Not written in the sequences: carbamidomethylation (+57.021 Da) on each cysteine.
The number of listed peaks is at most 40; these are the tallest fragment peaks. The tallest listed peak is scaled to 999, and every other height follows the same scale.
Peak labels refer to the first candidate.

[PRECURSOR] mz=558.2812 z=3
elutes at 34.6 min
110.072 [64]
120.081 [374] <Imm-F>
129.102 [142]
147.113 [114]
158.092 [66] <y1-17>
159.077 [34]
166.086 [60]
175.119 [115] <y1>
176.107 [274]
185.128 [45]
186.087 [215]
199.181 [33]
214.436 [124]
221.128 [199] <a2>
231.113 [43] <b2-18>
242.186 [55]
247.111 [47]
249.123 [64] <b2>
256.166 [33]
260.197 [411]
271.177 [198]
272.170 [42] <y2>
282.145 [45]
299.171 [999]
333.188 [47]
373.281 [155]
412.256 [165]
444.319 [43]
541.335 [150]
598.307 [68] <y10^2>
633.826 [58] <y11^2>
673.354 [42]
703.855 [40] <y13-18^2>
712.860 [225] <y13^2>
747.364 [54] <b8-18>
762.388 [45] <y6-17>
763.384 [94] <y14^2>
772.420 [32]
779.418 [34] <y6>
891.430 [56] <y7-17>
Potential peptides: {"FTGTASSIEYSTRPR": 0.99}
Theoretical neutral mass: 1671.8216 Da | Mass error: +0.1 ppm | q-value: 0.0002 | Observed mass: 1671.822 Da | Residues the ladder does not order: G3-T4, S6-E9, Y10-R13

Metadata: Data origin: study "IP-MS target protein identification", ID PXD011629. The sample: material: SDS-PAGE gel band of immunoprecipitate; treatment: immunoprecipitation with monoclonal antibody; extract: antibody pull-down, in-gel digest. Proteins were proteolysed with trypsin. For these spectra the fragmentation method was HCD.